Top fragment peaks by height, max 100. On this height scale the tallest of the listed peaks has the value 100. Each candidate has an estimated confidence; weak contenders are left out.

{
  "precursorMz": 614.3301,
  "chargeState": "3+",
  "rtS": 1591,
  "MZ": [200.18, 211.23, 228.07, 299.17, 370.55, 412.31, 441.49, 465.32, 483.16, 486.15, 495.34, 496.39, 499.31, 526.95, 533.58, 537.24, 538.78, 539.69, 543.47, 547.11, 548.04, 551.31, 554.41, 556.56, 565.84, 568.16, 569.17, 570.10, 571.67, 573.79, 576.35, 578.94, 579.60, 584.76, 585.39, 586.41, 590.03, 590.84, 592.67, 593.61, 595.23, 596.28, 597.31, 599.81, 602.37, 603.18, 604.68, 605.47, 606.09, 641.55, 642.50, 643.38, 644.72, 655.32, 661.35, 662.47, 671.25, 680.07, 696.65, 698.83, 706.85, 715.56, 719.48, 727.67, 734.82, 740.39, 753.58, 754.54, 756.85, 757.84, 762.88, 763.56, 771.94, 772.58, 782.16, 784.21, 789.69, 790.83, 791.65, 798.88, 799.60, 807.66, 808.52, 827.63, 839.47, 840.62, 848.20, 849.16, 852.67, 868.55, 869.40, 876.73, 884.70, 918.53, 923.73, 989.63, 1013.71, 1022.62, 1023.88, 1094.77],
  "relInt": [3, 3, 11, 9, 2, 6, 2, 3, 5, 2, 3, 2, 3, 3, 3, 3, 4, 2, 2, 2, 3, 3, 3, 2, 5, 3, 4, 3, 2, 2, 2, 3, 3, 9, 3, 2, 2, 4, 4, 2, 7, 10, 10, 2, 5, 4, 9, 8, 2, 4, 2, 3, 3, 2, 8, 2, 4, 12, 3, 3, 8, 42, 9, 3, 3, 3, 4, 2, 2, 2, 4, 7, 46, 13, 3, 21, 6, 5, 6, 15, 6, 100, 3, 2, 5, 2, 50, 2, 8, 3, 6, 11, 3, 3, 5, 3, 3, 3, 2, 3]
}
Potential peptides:
#1 NLALAAKAVAEQKEEQGA (near certain, 99%)
Modifications: none
Chemical formula: C78H133N23O28
Mass error: -0.3 ppm
Intensity explained: 57%
Bonds covered: 13 of 17
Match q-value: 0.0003
From protein: Large ribosomal subunit protein uL10 (rplJ, P42923)
Protein positions: 149-166
Observed mass: 1839.968 Da
Order not shown by the fragments: N1-L2, K7-A8, E11-Q12, K13-E14
Labelled peaks:
y6: 661.35
y8 +EQ: 918.53
y9²⁺ +A: 495.34
y13²⁺: 680.07
y14²⁺ +A: 715.56
y15²⁺ +L: 771.94
y16²⁺ +A: 807.66
b2 +NL: 228.07
b3 +A: 299.17
b4 +L: 412.31
b6 +AA: 554.41
b8 +KA: 753.58
b9 +V: 852.67
b12²⁺ +AEQ: 590.84
b14²⁺ +KE: 719.48
b15²⁺ +E: 784.21
b16²⁺ +Q: 848.20
b17²⁺ +G: 876.73
b17³⁺: 584.76
y6-H2O: 643.38
b5-H2O: 465.32
a2: 200.18
y14-NH3²⁺ or y14-H2O²⁺: 706.85
y6 M+1: 662.47
b8 M+1: 754.54

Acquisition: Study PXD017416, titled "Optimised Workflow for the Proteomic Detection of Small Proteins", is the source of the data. Sample origin: Bacillus subtilis subsp. subtilis str. 168. It compares small protein enrichment on small-pore solid phase material, alternative proteases to trypsin (Lys-C, Arg-C, chymotrypsin) and a proteogenomic search database, and applies the protocol to cells grown under 14 conditions. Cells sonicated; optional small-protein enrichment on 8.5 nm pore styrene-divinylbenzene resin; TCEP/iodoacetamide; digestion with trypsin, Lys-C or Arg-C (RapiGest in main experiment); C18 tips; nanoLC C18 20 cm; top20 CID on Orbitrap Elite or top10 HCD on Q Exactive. Conditions of this sample: strain: 168 trp+; material: cells (intracellular proteins); extract: Arg-C digest; method: LTQ Orbitrap Elite, CID. Protein digestion was performed with trypsin. The data were collected using CID fragmentation. Fragment tolerance: 0.5 m/z.